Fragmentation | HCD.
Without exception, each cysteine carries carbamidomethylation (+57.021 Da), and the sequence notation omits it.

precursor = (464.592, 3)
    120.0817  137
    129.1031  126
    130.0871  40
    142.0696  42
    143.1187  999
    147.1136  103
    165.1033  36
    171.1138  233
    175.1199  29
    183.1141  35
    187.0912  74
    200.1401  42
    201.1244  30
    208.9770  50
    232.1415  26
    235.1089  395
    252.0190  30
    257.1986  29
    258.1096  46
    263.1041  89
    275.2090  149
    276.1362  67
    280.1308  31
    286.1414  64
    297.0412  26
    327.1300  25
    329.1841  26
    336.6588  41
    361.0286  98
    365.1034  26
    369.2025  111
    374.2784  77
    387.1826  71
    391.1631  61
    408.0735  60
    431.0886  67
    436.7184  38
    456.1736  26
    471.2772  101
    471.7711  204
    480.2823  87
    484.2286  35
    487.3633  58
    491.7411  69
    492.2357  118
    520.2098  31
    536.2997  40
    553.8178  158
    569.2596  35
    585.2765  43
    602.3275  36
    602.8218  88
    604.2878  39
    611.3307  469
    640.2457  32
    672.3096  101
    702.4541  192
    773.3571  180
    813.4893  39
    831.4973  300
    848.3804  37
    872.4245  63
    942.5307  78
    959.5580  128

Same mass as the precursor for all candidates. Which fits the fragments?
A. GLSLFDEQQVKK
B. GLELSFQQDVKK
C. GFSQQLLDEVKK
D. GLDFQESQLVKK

(D)
Matching b and y ions: 5 for A, 5 for B, 3 for C and 12 for D.

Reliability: 0.99
Ions assigned:
immonium F: 120.0817
y1-H2O+: 129.1031
y1-NH3+: 130.0871
a2+: 143.1187
y1+: 147.1136
b2+: 171.1138
int DF-CO: 235.1089
y2-H2O+: 257.1986
int QE: 258.1096
int DF: 263.1041
y2+: 275.2090
int FQ: 276.1362
b3+: 286.1414
int SQL: 329.1841
y3+: 374.2784
int DFQ: 391.1631
y8-H2O++: 471.2772
y8-NH3++: 471.7711
y8++: 480.2823
y4+: 487.3633
int DFQE: 520.2098
y9++: 553.8178
y10-H2O++: 602.3275
y10-NH3++: 602.8218
y10++: 611.3307
y6+: 702.4541
y7-H2O+: 813.4893
y7+: 831.4973
y8-NH3+: 942.5307
y8+: 959.5580